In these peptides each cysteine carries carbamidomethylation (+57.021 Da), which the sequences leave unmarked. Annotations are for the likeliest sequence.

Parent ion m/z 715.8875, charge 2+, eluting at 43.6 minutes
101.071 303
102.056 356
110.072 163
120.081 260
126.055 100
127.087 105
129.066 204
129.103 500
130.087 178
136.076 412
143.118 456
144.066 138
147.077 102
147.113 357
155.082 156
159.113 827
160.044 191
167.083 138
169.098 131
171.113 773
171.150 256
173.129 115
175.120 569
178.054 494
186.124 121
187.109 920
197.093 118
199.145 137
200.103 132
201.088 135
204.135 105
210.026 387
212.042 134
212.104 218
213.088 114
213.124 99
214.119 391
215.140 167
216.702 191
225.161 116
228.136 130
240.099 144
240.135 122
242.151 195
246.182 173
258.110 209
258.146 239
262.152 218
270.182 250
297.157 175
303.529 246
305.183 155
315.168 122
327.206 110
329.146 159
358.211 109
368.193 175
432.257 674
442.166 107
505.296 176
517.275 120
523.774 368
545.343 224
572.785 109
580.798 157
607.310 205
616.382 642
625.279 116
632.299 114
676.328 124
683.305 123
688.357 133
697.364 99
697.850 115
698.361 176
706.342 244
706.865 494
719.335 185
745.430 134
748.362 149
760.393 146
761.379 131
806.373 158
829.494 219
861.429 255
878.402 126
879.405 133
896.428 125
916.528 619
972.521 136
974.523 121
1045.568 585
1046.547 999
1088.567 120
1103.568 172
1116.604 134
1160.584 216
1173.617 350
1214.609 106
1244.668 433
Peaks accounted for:
* 175.120 = y1 +R
* 262.152 = y2 +S
* 432.257 = y4 +GL
* 545.343 = y5 +I
* 616.382 = y6 +A
* 829.494 = y8 +NV
* 916.528 = y9 +S
* 1045.568 = y10 +E
* 1116.604 = y11 +A
* 1173.617 = y12 +G
* 1244.668 = y13 +A
* 187.109 = b2 +SV
* 258.146 = b3 +A
* 315.168 = b4 +G
* 358.211 = y3-NH3
* 169.098 = b2-H2O
* 240.135 = b3-H2O
* 297.157 = b4-H2O
* 368.193 = b5-H2O
* 159.113 = a2
* 200.103 = internal-AGA
* 228.136 = internal-VAG
* 240.099 = internal-GAE-H2O
* 242.151 = internal-AIG
* 258.110 = internal-GAE
* 329.146 = internal-AGAE
* 102.056 = E immonium
Sequence: SVAGAESNVAIGLSR - 0.99
Chemical formula: C59H103N19O22
Calculated monoisotopic mass: 1429.7525 Da
Precursor mass error: +5.5 ppm
Share of listed intensity explained: 37%
Cleavages seen: 11 of 14
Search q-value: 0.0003
Protein match: Sugar kinase (KB449_10080, A0ABT6TES2)
Protein positions: 35-49
Neutral mass: 1429.760 Da
Stretches of unproven order: S1-V2, N8-V9, G12-L13

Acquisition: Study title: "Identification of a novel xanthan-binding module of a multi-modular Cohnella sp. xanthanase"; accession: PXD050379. The material is from Cohnella sp. Conditions of this sample: strain: 56 VKM B-36720; genome: JAZDQE000000000; material: culture supernatant (secretome); extract: in-gel tryptic digest. The proteins were cleaved with trypsin. The fragmentation method was HCD, and the measurements were made on Q Exactive HF.